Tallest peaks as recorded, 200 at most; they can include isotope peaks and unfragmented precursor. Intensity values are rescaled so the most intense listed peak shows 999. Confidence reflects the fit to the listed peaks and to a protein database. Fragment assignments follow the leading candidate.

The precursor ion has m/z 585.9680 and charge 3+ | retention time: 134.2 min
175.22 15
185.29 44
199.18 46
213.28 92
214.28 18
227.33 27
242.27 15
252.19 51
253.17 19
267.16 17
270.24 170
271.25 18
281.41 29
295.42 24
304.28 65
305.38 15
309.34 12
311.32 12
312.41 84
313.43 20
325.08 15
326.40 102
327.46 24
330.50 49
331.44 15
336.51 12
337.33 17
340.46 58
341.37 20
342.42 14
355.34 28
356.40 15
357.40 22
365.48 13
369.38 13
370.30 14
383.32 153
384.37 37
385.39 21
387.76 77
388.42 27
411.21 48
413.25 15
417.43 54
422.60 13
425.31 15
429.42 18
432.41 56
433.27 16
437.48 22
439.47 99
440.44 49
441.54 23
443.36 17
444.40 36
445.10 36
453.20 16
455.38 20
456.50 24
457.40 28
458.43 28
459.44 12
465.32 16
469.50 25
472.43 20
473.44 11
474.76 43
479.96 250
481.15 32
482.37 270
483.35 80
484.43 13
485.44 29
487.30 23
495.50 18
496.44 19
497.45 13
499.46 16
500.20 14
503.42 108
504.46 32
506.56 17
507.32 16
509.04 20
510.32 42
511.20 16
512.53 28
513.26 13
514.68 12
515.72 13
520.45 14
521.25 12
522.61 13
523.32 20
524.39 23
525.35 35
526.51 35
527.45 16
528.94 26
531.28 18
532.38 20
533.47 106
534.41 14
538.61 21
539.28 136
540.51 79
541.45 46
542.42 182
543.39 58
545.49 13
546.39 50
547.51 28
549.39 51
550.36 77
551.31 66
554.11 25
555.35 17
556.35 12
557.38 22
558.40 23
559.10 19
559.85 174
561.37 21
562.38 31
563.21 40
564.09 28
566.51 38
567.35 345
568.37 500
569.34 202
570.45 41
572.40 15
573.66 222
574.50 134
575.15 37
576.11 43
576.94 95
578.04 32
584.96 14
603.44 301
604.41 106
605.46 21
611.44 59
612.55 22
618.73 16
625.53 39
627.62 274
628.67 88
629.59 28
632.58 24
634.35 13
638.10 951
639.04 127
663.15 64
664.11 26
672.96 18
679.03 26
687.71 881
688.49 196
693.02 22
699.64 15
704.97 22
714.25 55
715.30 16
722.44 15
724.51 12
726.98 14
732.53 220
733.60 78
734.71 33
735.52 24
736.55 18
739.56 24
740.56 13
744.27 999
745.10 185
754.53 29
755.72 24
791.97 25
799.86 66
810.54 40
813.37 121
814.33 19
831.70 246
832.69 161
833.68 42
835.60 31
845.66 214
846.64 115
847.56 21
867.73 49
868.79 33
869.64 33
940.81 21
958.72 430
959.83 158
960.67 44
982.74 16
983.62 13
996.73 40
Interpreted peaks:
* 304.28 = y2 +ER
* 503.42 = y4 +AQ
* 573.66 = y9^2+
* 638.10 = y10^2+ +E
* 687.71 = y11^2+ +V
* 744.27 = y12^2+ +L
* 539.28 = y13^3+ +Q
* 270.24 = b2 +(fo)-IQ
* 383.32 = b3 +L
* 482.37 = b4 +V
* 611.44 = b5 +E
* 627.62 = b10^2+
* 384.37 = b3 M+1
* 483.35 = b4 M+1
* 504.46 = y4 M+1
* 612.55 = b5 M+1
Suggested sequence: (fo)-IQLVEEELDRAQER
Reliability: 85%
Chemical formula: C73H122N22O28
Mass error: +1.3 ppm
Intensity explained: 33%
Bonds covered: 7 of 13
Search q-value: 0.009
Observed mass: 1754.882 Da
Order taken from the database: E6-R10, A11-Q12, E13-R14

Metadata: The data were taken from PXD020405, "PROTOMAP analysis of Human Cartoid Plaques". The sample comes from Homo sapiens. Experimental condition: material: carotid atherosclerotic plaque tissue; clinical group: carotid atherosclerosis; method: SDS-PAGE in-gel tryptic digest, label-free LC-MS/MS; fraction: gel band 14. Enzyme used for proteolysis: trypsin. Fragment ions were generated by CID. Expect fragment mass errors of up to 0.5 m/z.